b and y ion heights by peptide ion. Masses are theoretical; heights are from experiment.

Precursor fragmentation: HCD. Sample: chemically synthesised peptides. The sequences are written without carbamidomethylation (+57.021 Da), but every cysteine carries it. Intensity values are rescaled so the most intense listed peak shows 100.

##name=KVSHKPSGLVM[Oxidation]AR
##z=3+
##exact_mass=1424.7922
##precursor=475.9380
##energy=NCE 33
175.12/12 [y(1)]; 226.63/1 [b(4)^2]; 228.17/12 [b(2)]; 246.16/7 [y(2)];
246.63/5 [y(4)^2]; 290.68/15 [b(5)^2]; 303.18/2 [y(5)^2]; 315.20/2 [b(3)];
331.69/1 [y(6)^2]; 339.21/7 [b(6)^2]; 382.72/7 [b(7)^2]; 393.19/19 [y(3)];
411.24/4 [b(8)^2]; 423.73/81 [y(8)^2]; 452.26/69 [b(4)]; 467.78/13 [b(9)^2];
487.78/31 [y(9)^2]; 492.26/30 [y(4)]; 517.31/5 [b(10)^2]; 556.31/12 [y(10)^2];
580.36/31 [b(5)]; 590.83/8 [b(11)^2]; 599.82/62 [y(11)^2]; 605.34/7 [y(5)];
626.35/1 [b(12)^2]; 649.36/37 [y(12)^2]; 662.37/25 [y(6)]; 749.40/35 [y(7)];
764.44/3 [b(7)]; 821.46/1 [b(8)]; 846.45/100 [y(8)]; 934.55/1 [b(9)];
974.55/10 [y(9)]

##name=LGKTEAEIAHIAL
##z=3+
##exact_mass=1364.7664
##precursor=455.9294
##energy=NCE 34
132.10/100 [y(1)]; 171.11/13 [b(2)]; 203.14/41 [y(2)]; 227.14/2 [y(4)^2];
265.15/4 [b(5)^2]; 299.21/16 [b(3)]; 300.67/9 [b(6)^2]; 316.22/8 [y(3)];
319.21/4 [y(6)^2]; 365.19/5 [b(7)^2]; 400.26/14 [b(4)]; 421.73/4 [b(8)^2];
453.28/50 [y(4)]; 457.25/3 [b(9)^2]; 524.32/40 [y(5)]; 525.78/56 [b(10)^2];
529.30/20 [b(5)]; 600.34/37 [b(6)]; 617.84/5 [b(12)^2]; 626.85/7 [y(12)^2];
637.40/18 [y(6)]; 729.38/41 [b(7)]; 766.45/9 [y(7)]; 837.48/8 [y(8)];
842.46/9 [b(8)]; 913.50/38 [b(9)]; 966.53/4 [y(9)]; 1050.56/7 [b(10)];
1067.57/8 [y(10)]

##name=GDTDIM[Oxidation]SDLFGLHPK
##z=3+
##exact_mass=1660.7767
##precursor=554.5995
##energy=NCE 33
147.11/13 [y(1)]; 173.06/32 [b(2)]; 191.12/2 [y(3)^2]; 244.17/77 [y(2)];
274.10/9 [b(3)]; 276.17/6 [y(5)^2]; 349.70/20 [y(6)^2]; 381.22/26 [y(3)];
389.13/9 [b(4)]; 406.24/3 [y(7)^2]; 494.31/10 [y(4)]; 502.21/7 [b(5)];
507.27/4 [y(9)^2]; 551.33/100 [y(5)]; 580.79/30 [y(10)^2]; 637.33/22 [y(11)^2];
649.25/3 [b(6)]; 694.85/9 [y(12)^2]; 698.40/82 [y(6)]; 745.37/12 [y(13)^2];
811.48/20 [y(7)]; 851.31/5 [b(8)]; 926.51/13 [y(8)]; 964.39/2 [b(9)];
1013.54/35 [y(9)]; 1160.58/9 [y(10)]

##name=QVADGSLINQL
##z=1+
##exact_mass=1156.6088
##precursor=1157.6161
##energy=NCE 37
228.13/100 [b(2)]; 299.17/31 [b(3)]; 414.20/27 [b(4)]; 558.25/31 [b(6)];
671.34/25 [b(7)]